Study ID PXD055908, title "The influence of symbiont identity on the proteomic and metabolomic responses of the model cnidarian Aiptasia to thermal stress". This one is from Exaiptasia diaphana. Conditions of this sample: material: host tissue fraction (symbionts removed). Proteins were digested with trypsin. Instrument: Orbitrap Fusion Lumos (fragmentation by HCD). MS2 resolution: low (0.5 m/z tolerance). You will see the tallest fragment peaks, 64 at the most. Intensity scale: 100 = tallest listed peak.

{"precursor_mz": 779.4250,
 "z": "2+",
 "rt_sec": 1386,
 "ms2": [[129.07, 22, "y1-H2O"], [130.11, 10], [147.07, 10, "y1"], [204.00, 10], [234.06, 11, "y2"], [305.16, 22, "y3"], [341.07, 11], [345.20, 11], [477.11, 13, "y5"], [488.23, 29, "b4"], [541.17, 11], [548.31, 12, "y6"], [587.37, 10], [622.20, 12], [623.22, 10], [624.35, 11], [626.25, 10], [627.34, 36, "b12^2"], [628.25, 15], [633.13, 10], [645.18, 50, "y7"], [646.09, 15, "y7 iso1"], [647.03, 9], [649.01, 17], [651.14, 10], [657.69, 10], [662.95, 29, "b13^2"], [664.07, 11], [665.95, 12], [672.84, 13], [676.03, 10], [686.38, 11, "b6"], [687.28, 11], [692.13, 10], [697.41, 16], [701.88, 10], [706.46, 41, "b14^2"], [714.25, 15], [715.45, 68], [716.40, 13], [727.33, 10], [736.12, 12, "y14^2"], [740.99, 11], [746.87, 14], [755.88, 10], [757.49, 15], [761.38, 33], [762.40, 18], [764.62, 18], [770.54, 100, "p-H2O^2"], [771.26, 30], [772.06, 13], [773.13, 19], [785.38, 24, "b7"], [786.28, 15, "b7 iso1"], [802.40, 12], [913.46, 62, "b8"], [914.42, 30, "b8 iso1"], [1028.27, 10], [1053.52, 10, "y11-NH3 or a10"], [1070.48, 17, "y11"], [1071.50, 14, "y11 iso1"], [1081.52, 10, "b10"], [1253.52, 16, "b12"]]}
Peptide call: SPFRPTVKPAGDASK
Confidence: near certain, 99%
Next best: n/a
Modifications: none
Molecular formula: C69H112N20O21
Calculated monoisotopic mass: 1556.8311 Da
Explained intensity: 51%
Bonds covered: 10 of 14
Protein match: Calponin-homology (CH) domain-containing protein (A0A913WYH0)
Location: 1717-1731
Species: Exaiptasia diaphana
Neutral mass: 1556.835 Da
Residues whose order the peaks leave open: P2-R4, P5-T6, G11-D12